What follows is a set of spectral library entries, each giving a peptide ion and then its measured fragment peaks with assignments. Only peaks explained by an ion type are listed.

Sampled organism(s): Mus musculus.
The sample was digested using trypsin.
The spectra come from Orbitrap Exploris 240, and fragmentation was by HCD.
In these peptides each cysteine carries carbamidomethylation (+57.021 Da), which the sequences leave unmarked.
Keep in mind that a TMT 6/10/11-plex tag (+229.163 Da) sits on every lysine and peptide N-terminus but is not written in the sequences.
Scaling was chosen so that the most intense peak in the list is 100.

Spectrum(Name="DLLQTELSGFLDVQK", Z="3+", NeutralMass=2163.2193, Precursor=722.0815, peak_mz=[120.081,177.102,183.112,201.123,205.097,213.087,229.118,230.170,231.097,292.129,345.197,376.186,376.275,430.287,458.281,486.324,487.308,504.334,543.370,571.365,603.402,671.428,681.412,699.423,701.403,718.429,772.475,782.460,800.471,831.513,901.518,911.502,929.513,978.582,1035.601,1042.599,1111.619,1122.633,1129.630,1168.637,1186.651], rel_int=[100.0,5.6,3.8,4.9,3.3,23.7,4.2,29.4,7.9,5.8,6.2,4.3,51.0,3.4,20.7,2.7,10.7,55.5,4.8,45.0,30.8,5.0,19.2,46.4,2.8,57.6,2.4,15.6,20.8,21.9,7.4,8.4,55.5,3.9,7.9,13.2,2.6,9.2,7.0,6.6,12.3], assignment=["Imm-F","GF-CO internal","LS-H2O internal","LS internal","GF internal","TE-H2O internal","LD internal","tag ion","TE internal","SGF internal","b1","FLD internal","y1","a2","b2","y2-H2O","y2-NH3","y2","a3","b3","y3","a4","b4-H2O","b4","y4-NH3","y4","a5","b5-H2O","b5","y5","y14-H2O++","b6-H2O","b6","y6","y7","b7","b8-H2O","y8","b8","b9-H2O","b9"])
P(correct): 0.99